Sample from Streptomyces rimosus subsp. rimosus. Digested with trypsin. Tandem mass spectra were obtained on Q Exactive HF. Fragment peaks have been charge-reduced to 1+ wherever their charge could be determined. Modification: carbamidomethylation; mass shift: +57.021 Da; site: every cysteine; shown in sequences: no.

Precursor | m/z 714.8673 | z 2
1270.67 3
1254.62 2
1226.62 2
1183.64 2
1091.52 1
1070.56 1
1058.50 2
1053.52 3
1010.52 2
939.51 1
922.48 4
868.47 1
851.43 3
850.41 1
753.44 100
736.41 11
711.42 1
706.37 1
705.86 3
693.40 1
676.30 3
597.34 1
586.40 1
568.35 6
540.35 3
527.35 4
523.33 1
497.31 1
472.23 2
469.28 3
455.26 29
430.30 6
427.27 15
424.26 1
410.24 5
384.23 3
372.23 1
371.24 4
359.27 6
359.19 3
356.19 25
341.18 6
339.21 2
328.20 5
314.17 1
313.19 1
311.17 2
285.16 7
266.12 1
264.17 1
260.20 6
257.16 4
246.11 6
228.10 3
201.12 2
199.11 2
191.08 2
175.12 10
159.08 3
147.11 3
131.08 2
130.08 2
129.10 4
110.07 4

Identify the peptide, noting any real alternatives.
* SASLMADPERPVR: almost certain, 99%

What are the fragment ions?
a2 = 131.08; b2 = 159.08; y1 = 175.12; int SL = 201.12; b3-H2O = 228.10; b3 = 246.11; y2-NH3 = 257.16; b4-H2O = 341.18; b4 = 359.19; y3 = 371.24; b5-H2O = 472.23; y4 = 527.35; b7 = 676.30; prec-H2O²⁺ = 705.86; y6-NH3 = 736.41; y6 = 753.44; y7-NH3 = 851.43; y7 = 868.47; y8-NH3 = 922.48; y8 = 939.51; y9-NH3 = 1053.52; b10 = 1058.50; y9 = 1070.56; y10 = 1183.64; a12 = 1226.62; b12 = 1254.62; y11 = 1270.67

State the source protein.
Oxygen regulatory protein NreC (nreC3, A0ABY3Z166), residues 124 to 136.